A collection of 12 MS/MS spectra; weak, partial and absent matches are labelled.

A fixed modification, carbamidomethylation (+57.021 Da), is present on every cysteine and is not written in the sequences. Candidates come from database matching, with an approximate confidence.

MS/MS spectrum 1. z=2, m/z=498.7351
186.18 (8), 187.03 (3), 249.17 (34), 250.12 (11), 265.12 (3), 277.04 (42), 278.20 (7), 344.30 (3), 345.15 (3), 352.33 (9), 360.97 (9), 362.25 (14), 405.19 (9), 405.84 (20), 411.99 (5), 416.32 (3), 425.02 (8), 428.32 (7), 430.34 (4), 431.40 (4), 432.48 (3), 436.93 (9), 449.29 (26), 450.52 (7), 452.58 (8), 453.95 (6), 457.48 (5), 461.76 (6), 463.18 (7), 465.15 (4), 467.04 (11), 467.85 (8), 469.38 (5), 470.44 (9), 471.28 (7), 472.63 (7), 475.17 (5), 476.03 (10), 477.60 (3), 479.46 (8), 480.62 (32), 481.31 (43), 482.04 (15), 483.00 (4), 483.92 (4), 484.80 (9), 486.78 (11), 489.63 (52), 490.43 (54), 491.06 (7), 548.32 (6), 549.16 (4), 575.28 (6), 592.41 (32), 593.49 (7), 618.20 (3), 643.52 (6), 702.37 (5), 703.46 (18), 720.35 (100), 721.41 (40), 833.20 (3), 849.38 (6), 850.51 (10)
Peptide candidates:
- FEQE[Methyl]SSQK (confidence 0.90)
Order not fixed by the main ion series: S6-Q7
Ions assigned: 362.25 = y(3) | 449.29 = y(4) | 592.41 = y(5) | 720.35 = y(6) | 360.97 = y(6)^2+ | 849.38 = y(7) | 277.04 = b(2) | 405.19 = b(3) | 548.32 = b(4) | 850.51 = b(7) | 344.30 = y(3)-H2O | 575.28 = y(5)-NH3 | 702.37 = y(6)-H2O | 703.46 = y(6)-NH3 | 618.20 = b(5)-NH3 | 249.17 = a(2) | 489.63 = precursor-H2O^2+ | 593.49 = y(5) isotope | 721.41 = y(6) isotope

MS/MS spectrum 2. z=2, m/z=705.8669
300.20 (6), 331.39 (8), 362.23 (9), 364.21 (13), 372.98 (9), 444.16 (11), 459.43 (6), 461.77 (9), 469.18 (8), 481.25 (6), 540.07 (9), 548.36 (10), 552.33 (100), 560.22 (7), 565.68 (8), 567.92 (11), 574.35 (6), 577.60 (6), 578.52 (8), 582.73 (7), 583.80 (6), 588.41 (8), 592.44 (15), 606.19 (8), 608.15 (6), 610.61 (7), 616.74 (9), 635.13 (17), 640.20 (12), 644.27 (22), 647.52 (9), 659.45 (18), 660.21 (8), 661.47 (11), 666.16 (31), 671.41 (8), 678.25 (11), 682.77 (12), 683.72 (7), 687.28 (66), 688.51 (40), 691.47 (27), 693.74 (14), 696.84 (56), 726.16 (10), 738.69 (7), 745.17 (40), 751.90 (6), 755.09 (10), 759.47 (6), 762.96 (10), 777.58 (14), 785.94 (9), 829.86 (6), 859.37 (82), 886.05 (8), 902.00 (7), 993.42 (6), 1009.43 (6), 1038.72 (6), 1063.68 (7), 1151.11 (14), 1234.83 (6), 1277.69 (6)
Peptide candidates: unidentified

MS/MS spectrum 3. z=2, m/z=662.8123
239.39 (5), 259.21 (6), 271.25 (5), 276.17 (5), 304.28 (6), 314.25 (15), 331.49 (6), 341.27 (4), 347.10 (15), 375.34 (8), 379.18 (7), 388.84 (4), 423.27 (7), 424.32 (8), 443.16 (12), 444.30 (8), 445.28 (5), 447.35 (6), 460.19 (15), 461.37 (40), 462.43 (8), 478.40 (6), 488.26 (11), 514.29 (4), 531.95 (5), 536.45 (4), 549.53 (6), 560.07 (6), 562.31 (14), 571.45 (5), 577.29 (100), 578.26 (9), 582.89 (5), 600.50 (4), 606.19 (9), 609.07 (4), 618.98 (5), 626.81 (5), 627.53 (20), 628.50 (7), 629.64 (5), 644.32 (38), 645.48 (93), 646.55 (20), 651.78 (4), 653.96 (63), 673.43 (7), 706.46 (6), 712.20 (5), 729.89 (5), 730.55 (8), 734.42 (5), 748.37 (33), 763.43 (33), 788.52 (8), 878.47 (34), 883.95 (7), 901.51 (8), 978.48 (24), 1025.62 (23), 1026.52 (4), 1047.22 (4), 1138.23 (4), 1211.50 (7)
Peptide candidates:
- IGEFDGQ[Deamidated]PTGFR (confidence 0.99)
Order not fixed by the main ion series: G2-E3, P8-T9, G10-R12
Ions assigned: 379.18 = y(3) | 577.29 = y(5) | 706.46 = y(6) | 763.43 = y(7) | 878.47 = y(8) | 1025.62 = y(9) | 1211.50 = y(11) | 606.19 = y(11)^2+ | 447.35 = b(4) | 562.31 = b(5) | 748.37 = b(7) | 304.28 = y(2)-H2O | 653.96 = precursor-H2O^2+ | 578.26 = y(5) isotope | 1026.52 = y(9) isotope

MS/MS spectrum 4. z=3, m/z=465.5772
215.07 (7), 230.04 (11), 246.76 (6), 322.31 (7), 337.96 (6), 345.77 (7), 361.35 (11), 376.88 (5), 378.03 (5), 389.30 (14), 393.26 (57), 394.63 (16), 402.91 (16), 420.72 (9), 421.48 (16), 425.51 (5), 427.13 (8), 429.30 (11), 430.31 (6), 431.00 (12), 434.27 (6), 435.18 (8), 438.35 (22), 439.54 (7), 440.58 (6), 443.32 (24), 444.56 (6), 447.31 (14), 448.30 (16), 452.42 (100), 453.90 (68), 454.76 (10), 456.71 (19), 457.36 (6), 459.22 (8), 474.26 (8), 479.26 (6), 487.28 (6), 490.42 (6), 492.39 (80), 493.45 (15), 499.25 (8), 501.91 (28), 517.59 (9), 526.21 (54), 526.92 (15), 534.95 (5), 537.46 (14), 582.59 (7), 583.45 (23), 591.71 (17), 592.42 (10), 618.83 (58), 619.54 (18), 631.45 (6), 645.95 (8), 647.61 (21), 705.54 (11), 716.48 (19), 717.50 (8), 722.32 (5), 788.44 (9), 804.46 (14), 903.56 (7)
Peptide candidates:
- TGYRPN[Deamidated]NVVAFR (confidence 0.80)
- TGYRPNN[Deamidated]VVAFR (confidence 0.15)
Positional isomers that this scan does not fully resolve.
Ions assigned, taking the likeliest candidate: 393.26 = y(3) | 492.39 = y(4) | 246.76 = y(4)^2+ | 705.54 = y(6) | 618.83 = y(10)^2+ | 647.61 = y(11)^2+ | 345.77 = b(6)^2+ | 804.46 = b(7) | 402.91 = b(7)^2+ | 903.56 = b(8) | 452.42 = b(8)^2+ | 501.91 = b(9)^2+ | 443.32 = b(8)-H2O^2+ | 537.46 = b(10)^2+ or y(9)^2+ | 493.45 = y(4) isotope

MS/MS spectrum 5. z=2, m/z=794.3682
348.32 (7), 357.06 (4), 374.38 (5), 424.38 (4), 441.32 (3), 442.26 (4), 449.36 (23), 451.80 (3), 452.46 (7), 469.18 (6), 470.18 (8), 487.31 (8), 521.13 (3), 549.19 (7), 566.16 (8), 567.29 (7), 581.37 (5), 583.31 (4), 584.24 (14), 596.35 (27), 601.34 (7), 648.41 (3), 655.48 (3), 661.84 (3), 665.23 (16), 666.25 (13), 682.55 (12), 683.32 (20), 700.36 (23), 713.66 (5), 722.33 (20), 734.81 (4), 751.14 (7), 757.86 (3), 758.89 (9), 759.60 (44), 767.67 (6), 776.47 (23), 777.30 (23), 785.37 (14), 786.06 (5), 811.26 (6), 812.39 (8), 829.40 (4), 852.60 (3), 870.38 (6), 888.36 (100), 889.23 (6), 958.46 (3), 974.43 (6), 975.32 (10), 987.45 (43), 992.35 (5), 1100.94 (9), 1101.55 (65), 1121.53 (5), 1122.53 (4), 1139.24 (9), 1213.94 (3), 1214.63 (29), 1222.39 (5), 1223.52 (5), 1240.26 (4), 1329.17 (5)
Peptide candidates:
- SGNN[Deamidated]LNVEYFTSGGK (confidence 0.65)
- SGN[Deamidated]NLNVEYFTSGGK (confidence 0.35)
Positional isomers that this scan does not fully resolve.
Ions assigned, taking the likeliest candidate: 348.32 = y(4) | 449.36 = y(5) | 596.35 = y(6) | 759.60 = y(7) | 888.36 = y(8) | 987.45 = y(9) | 1101.55 = y(10) | 1214.63 = y(11) | 665.23 = y(12)^2+ | 722.33 = y(13)^2+ | 487.31 = b(5) | 601.34 = b(6) | 700.36 = b(7) | 829.40 = b(8) | 992.35 = b(9) | 870.38 = y(8)-H2O | 357.06 = b(4)-NH3 | 469.18 = b(5)-H2O | 470.18 = b(5)-NH3 | 583.31 = b(6)-H2O | 584.24 = b(6)-NH3 | 683.32 = b(7)-NH3 | 811.26 = b(8)-H2O | 812.39 = b(8)-NH3 | 974.43 = b(9)-H2O | 975.32 = b(9)-NH3 | 1121.53 = b(10)-H2O | 785.37 = precursor-H2O^2+ | 889.23 = y(8) isotope

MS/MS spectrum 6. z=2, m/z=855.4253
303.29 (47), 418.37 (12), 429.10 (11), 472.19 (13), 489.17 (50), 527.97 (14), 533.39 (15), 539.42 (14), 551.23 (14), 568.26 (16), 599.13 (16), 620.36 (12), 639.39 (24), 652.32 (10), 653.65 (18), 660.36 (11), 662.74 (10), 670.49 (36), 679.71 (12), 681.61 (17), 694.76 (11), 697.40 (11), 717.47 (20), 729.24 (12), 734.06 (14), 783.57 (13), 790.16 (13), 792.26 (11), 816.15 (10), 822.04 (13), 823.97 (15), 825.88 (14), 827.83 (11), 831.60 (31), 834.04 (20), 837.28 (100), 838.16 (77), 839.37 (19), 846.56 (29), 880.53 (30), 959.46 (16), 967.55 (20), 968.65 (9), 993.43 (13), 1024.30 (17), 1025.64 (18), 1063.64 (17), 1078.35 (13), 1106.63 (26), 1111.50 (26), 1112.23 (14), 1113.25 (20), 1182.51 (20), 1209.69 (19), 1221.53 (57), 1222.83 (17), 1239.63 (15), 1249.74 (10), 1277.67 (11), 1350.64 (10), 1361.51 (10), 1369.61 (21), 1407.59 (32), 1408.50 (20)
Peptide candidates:
- [Formyl]-ITVEGASGHIIDADGAR (confidence 0.90)
Order not fixed by the main ion series: I1-E4, S7-G8, G15-R17
Ions assigned: 303.29 = y(3) | 418.37 = y(4) | 489.17 = y(5) | 717.47 = y(7) | 967.55 = y(9) | 1111.50 = y(11) | 1182.51 = y(12) | 1239.63 = y(13) | 620.36 = y(13)^2+ | 599.13 = b(6) | 880.53 = b(9) | 993.43 = b(10) | 1106.63 = b(11) | 1221.53 = b(12) | 1407.59 = b(14) | 472.19 = y(5)-NH3 | 1350.64 = y(14)-H2O | 846.56 = precursor-H2O^2+ | 968.65 = y(9) isotope | 1408.50 = b(14) isotope

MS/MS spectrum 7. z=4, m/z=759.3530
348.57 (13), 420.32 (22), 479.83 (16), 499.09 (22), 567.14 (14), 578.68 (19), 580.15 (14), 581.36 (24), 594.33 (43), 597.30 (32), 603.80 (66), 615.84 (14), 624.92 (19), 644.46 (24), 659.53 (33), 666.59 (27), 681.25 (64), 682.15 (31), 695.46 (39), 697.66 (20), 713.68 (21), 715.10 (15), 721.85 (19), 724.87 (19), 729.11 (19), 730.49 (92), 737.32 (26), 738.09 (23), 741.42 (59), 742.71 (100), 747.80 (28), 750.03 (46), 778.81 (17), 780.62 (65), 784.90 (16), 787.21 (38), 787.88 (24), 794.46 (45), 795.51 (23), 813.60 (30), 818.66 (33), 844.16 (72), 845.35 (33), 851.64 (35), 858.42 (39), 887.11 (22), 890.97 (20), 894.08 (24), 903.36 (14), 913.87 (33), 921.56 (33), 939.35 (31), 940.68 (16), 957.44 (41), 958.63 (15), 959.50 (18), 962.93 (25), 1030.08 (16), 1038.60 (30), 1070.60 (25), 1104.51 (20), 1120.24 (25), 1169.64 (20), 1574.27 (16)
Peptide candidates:
- LSGDDADGLLCEAQNPGLPSEVITCGESK as its M+2 isotope (confidence 0.90)
Order not fixed by the main ion series: L1-L9, C11-E12, Q14-N15, P16-L18, S20-E21, G26-K29
Ions assigned: 420.32 = y(4) | 580.15 = y(5) | 681.25 = y(6) | 603.80 = y(11)^2+ | 737.32 = y(14)^2+ | 858.42 = y(16)^2+ | 894.08 = y(17)^2+ | 1038.60 = y(19)^2+ | 844.16 = b(9) | 957.44 = b(10) | 780.62 = b(15)^2+ | 913.87 = b(18)^2+ | 962.93 = b(19)^2+ | 1070.60 = b(21)^2+ | 1120.24 = b(22)^2+ | 939.35 = b(10)-H2O | 794.46 = y(7) or y(15)^2+ | 682.15 = y(6) isotope | 845.35 = b(9) isotope

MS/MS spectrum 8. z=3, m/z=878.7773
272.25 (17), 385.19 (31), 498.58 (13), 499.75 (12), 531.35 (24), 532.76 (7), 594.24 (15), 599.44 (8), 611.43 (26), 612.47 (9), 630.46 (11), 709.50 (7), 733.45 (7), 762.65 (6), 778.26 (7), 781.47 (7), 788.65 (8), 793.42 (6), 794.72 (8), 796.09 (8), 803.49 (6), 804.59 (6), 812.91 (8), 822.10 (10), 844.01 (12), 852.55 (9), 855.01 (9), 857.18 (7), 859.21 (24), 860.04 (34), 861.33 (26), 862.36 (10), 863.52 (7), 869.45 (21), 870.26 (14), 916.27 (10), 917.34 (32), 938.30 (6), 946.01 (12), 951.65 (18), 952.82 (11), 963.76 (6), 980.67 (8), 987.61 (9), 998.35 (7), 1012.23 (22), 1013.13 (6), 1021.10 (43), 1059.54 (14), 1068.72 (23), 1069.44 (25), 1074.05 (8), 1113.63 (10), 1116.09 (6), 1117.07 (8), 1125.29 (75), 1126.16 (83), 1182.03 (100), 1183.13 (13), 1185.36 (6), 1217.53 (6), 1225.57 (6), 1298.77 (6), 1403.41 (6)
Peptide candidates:
- N[Deamidated]EYWPLISNVADN[Deamidated]GYDGLLIIPR (confidence 0.90)
Order not fixed by the main ion series: N1-W4, P5-L6, S8-V10, A11-G14, Y15-D16, G17-L18, P22-R23
Ions assigned: 272.25 = y(2) | 385.19 = y(3) | 498.58 = y(4) | 611.43 = y(5) | 781.47 = y(7) | 1059.54 = y(9) | 709.50 = y(13)^2+ | 916.27 = y(17)^2+ | 1021.10 = y(19)^2+ | 594.24 = b(4) | 917.34 = b(7) | 1217.53 = b(10) | 788.65 = b(14)^2+ | 1069.44 = b(19)^2+ | 1125.29 = b(20)^2+ | 1182.03 = b(21)^2+ | 963.76 = y(18)-H2O^2+ | 1012.23 = y(19)-H2O^2+ or b(18)^2+ | 612.47 = y(5) isotope

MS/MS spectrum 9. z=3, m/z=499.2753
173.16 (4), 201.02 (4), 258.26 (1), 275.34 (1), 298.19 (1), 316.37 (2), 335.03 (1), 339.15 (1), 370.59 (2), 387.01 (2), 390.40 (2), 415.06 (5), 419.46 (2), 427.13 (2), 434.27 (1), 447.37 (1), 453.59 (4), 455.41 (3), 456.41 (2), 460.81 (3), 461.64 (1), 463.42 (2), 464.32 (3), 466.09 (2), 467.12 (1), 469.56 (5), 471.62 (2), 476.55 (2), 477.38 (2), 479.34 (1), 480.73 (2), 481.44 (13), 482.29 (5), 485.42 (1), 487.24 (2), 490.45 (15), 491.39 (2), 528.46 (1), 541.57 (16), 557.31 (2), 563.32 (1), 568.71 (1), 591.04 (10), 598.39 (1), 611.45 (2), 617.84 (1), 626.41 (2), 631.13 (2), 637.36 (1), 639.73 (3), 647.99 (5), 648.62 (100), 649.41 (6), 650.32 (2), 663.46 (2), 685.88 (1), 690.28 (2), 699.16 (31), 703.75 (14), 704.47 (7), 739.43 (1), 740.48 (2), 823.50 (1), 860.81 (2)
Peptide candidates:
- VTDVTAAVIVHN[Deamidated]GAK (confidence 0.98)
Order not fixed by the main ion series: A7-H11, N12-K15
Ions assigned: 390.40 = y(4) | 455.41 = y(9)^2+ | 490.45 = y(10)^2+ | 541.57 = y(11)^2+ | 591.04 = y(12)^2+ | 648.62 = y(13)^2+ | 699.16 = y(14)^2+ | 415.06 = b(4) | 173.16 = a(2)

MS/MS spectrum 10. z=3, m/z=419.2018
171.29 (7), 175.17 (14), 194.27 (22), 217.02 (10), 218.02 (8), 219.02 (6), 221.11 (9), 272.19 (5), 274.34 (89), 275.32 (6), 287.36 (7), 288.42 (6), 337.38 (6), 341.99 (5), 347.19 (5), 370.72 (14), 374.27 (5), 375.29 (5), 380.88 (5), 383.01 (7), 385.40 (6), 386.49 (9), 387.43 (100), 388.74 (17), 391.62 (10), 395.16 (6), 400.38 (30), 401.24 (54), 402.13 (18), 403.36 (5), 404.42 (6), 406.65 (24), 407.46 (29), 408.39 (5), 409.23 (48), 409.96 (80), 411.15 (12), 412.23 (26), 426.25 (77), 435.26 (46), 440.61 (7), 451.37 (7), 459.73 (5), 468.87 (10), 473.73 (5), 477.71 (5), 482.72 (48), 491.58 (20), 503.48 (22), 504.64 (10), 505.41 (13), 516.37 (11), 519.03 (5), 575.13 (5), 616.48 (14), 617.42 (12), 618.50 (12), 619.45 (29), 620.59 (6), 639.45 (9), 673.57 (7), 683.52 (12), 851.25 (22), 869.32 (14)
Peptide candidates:
- DIHN[Deamidated]SDGEIVR (confidence 0.85)
- anything else (confidence 0.15)
Order not fixed by the main ion series: D1-D6
Ions assigned: 175.17 = y(1) | 274.34 = y(2) | 387.43 = y(3) | 194.27 = y(3)^2+ | 516.37 = y(4) | 287.36 = y(5)^2+ | 683.52 = b(6) | 370.72 = b(7)^2+ | 869.32 = b(8) | 435.26 = b(8)^2+ | 505.41 = y(9)-H2O^2+ | 426.25 = b(8)-H2O^2+ | 482.72 = b(9)-H2O^2+

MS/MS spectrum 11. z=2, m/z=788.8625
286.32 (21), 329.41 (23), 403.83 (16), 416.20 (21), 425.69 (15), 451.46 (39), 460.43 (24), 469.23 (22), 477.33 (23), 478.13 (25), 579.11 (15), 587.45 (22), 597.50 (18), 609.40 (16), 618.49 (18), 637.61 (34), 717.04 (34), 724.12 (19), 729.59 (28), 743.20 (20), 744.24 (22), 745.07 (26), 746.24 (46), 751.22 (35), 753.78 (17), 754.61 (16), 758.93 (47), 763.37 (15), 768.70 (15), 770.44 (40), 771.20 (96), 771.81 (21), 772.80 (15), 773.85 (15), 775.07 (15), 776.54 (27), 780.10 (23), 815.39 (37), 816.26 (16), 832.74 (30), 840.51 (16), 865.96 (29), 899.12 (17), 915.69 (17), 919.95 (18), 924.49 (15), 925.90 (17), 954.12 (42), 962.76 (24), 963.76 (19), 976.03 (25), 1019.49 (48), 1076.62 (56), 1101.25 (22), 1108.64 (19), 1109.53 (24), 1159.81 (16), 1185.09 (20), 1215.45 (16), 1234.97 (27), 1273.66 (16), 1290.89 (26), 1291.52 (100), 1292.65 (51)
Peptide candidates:
- WVGSAGGFSNYFER (confidence 0.99)
Order not fixed by the main ion series: W1-V2, G3-A5, S9-Y11, E13-R14
Ions assigned: 451.46 = y(3) | 815.39 = y(6) | 962.76 = y(7) | 1019.49 = y(8) | 1076.62 = y(9) | 1291.52 = y(12) | 286.32 = b(2) | 1273.66 = b(12) | 1108.64 = b(11)-H2O | 1109.53 = b(11)-NH3 | 597.50 = b(7)-H2O or y(4)-NH3 | 780.10 = precursor-H2O^2+ | 816.26 = y(6) isotope | 963.76 = y(7) isotope | 1292.65 = y(12) isotope

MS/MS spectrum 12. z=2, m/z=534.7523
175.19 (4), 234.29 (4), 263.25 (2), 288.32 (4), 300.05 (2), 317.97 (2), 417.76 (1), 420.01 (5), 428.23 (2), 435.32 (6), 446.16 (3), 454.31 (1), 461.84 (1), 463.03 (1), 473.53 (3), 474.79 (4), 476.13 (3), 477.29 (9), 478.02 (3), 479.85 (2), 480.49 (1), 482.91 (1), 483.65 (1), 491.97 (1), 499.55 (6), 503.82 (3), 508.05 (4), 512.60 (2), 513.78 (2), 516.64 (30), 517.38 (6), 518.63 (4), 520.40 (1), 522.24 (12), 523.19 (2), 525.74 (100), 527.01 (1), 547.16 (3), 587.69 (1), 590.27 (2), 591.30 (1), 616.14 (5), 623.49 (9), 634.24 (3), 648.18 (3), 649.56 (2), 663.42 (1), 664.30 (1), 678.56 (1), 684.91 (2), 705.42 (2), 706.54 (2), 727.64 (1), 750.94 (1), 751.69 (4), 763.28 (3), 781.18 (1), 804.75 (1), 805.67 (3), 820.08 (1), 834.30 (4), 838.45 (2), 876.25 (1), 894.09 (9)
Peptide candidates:
- [Formyl]-DSSQTSFLR (confidence 0.85)
- anything else (confidence 0.15)
Order not fixed by the main ion series: D1-Q4
Ions assigned: 175.19 = y(1) | 288.32 = y(2) | 435.32 = y(3) | 522.24 = y(4) | 623.49 = y(5) | 446.16 = b(4) | 547.16 = b(5) | 634.24 = b(6) | 894.09 = b(8) | 428.23 = b(4)-H2O | 616.14 = b(6)-H2O | 763.28 = b(7)-H2O | 525.74 = precursor-H2O^2+ | 523.19 = y(4) isotope

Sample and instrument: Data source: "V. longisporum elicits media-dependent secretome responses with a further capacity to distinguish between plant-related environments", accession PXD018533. Taxon: Verticillium longisporum. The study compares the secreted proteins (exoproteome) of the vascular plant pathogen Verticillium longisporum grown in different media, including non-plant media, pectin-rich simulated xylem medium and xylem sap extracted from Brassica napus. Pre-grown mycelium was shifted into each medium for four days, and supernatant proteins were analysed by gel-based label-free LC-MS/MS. Recorded for this sample: strain: Vl43; material: culture supernatant (exoproteome); medium: simulated xylem medium; time: 4 days in test medium after 4 days pre-culture. Digested with trypsin. For these measurements the instrument was LTQ Orbitrap Velos and fragmentation was done by CID. Fragment m/z values are accurate only to about 0.5.